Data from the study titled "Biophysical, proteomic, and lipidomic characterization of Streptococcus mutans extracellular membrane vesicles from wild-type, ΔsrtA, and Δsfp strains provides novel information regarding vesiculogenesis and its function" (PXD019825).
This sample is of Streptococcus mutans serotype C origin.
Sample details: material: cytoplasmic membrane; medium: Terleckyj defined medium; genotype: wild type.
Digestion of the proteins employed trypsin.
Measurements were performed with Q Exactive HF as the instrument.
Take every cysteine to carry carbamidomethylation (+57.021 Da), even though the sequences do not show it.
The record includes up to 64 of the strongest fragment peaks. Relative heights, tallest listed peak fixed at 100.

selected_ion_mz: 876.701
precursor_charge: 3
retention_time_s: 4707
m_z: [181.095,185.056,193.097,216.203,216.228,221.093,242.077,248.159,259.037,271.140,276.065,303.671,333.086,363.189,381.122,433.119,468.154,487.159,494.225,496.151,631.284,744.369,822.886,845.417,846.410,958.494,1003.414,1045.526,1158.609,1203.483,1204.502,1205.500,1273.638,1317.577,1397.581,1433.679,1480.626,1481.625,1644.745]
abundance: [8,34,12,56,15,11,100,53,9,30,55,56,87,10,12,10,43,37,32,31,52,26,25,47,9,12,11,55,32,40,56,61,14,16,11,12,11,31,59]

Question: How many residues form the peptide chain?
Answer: The peptide is 22 residues long.

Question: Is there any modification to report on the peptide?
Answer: None.

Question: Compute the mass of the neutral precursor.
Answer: M = (m/z − 1.00728) × 3 = 2627.081 Da.

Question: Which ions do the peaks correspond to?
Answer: 248.159 = y2+, 363.189 = y3+, 494.225 = y4+, 631.284 = y5+, 744.369 = y6+, 845.417 = y7+, 958.494 = y8+, 1045.526 = y9+, 1158.609 = y10+, 1273.638 = y11+, 1433.679 = y12+, 1644.745 = y14+, 822.886 = y14++, 276.065 = b2+, 333.086 = b3+, 496.151 = b4+, 468.154 = a4+, 193.097 = GY-CO internal, 221.093 = GY internal, 381.122 = CGY internal, 487.159 = DNCP internal

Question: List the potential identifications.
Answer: DCGYVDNCPNCDISLTLHMDTK
Confidence: 99%

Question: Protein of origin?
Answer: Replication restart protein PriA (priA, A0AAX1JZV9), residues 502 to 523.